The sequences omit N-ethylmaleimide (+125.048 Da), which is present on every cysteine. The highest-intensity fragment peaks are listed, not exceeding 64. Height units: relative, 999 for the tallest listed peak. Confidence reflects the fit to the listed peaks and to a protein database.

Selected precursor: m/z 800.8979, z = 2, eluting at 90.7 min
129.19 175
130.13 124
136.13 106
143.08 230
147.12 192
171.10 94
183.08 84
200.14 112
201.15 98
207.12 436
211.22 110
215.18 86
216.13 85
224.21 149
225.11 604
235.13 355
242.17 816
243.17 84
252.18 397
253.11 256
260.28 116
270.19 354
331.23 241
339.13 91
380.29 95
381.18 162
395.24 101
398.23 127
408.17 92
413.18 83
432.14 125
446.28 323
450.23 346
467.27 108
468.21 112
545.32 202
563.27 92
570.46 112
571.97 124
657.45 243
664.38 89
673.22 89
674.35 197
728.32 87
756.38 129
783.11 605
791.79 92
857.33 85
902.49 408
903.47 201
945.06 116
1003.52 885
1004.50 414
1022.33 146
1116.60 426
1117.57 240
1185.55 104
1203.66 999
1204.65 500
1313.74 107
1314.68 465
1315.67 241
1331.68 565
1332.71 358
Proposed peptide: [Acetyl]-QVQSLTCEVDALK (favoured, 70%)
Neutral mass: 1599.781 Da
Peak identities:
m/z 129.19: y1-H2O+
m/z 143.08: a1+
m/z 147.12: y1+
m/z 171.10: b1+
m/z 242.17: a2+
m/z 252.18: b2-H2O+
m/z 260.28: y2+
m/z 270.19: b2+
m/z 331.23: y3+
m/z 380.29: b3-H2O+
m/z 381.18: b3-NH3+
m/z 398.23: b3+
m/z 446.28: y4+
m/z 467.27: b4-H2O+
m/z 468.21: b4-NH3+
m/z 545.32: y5+
m/z 657.45: y6-NH3+ or y11-H2O++
m/z 674.35: y6+
m/z 791.79: precursor-H2O++
m/z 902.49: y7+
m/z 903.47: y7+ iso1
m/z 1003.52: y8+
m/z 1004.50: y8+ iso1
m/z 1116.60: y9+
m/z 1117.57: y9+ iso1
m/z 1203.66: y10+
m/z 1204.65: y10+ iso1
m/z 1314.68: y11-NH3+
m/z 1315.67: y11-NH3+ iso1
m/z 1331.68: y11+
m/z 1332.71: y11+ iso1

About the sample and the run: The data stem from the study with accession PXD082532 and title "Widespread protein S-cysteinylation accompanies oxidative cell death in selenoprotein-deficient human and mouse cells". The study covers Homo sapiens and Mus musculus. Recorded for this sample: extract: in-gel tryptic digest. Digestion was done with trypsin. Fragmentation was carried out by HCD, with Orbitrap Fusion Lumos as the instrument. MS2 resolution: low (0.5 m/z tolerance).